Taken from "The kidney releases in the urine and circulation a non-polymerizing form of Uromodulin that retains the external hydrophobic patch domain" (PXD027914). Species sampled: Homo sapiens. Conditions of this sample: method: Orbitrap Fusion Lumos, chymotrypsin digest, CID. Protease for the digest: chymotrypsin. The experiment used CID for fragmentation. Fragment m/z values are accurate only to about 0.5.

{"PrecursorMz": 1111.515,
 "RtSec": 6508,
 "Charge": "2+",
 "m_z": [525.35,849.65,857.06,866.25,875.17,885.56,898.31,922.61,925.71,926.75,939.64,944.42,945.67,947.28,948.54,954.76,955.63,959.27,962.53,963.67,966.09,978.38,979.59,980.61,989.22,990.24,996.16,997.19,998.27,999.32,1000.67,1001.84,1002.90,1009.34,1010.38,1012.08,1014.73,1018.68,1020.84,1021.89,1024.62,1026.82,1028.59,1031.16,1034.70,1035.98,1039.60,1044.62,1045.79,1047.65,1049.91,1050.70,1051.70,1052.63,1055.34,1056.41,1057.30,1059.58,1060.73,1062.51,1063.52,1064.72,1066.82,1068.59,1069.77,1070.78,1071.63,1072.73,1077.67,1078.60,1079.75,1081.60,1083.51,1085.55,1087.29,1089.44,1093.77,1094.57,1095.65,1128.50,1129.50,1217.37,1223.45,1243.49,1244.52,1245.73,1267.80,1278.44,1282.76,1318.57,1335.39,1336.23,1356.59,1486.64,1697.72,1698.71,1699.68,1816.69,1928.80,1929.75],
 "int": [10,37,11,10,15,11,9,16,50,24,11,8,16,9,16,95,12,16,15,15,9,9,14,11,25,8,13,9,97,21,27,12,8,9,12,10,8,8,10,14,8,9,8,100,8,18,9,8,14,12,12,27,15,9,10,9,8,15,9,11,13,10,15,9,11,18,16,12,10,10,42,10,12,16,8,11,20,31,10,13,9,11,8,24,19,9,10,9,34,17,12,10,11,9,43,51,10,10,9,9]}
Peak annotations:
885.56,y7
1128.50,y9 +EN
1243.49,y10 +D
1356.59,y11 +I
1697.72,y14 +PDE
849.65,y14²⁺
954.76,y16²⁺ +PL
998.27,y17²⁺ +S
525.35,b5
866.25,b8 +PDE
979.59,b9 +I
1094.57,b10 +D
1223.45,b11 +E
1928.80,b17
962.53,b9-NH3
980.61,b9 13C
1095.65,b10 13C
1129.50,y9 13C
1244.52,y10 13C
1698.71,y14 13C
1929.75,b17 13C
Putative peptide: LNSPLPDEIDENSM(ox)EDIKF 99%
Modifications: oxidation on M14; Elemental formula: C95H148N22O37S; Calculated mass: 2221.0096 Da; Intensity explained: 32%; Bonds covered: 9 of 18; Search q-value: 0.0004; Species: Homo sapiens; Neutral mass: 2221.015 Da; Residues the ladder does not order: L1-N2, P4-L5, P6-E8, S13-I17, K18-F19